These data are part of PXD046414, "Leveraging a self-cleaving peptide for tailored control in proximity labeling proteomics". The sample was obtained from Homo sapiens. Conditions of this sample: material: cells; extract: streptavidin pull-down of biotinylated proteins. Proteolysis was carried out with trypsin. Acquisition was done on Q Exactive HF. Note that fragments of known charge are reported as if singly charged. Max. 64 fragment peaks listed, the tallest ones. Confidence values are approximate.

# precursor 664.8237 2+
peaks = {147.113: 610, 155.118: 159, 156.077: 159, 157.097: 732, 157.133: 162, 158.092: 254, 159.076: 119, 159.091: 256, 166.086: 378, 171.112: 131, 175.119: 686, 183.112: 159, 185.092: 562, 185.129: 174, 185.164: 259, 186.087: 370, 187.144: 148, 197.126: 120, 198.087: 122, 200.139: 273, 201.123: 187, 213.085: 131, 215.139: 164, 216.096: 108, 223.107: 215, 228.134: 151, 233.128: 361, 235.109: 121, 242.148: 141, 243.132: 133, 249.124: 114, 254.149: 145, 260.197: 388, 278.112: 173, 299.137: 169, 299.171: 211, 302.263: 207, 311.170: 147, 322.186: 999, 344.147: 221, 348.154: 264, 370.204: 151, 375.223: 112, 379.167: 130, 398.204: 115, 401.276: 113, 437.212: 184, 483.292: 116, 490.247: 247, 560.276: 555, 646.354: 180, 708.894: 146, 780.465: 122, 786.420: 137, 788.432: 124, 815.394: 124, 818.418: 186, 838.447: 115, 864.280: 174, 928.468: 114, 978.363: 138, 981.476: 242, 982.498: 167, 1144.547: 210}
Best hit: SPYYNTIDDLK (0.99)
Theoretical neutral mass: 1327.6296 Da; Precursor error: +2.4 ppm; Share of listed intensity explained: 26%; Species: Homo sapiens; Observed mass: 1327.633 Da; Termini: one end was not made by the enzyme
Explained peaks: 157.097: a2, 147.113: y1, 185.092: b2, 260.197: y2, 348.154: b3, 490.247: y4, 981.476: y8, 344.147: internal IDD, 1144.547: y9, 818.418: y7, 375.223: y3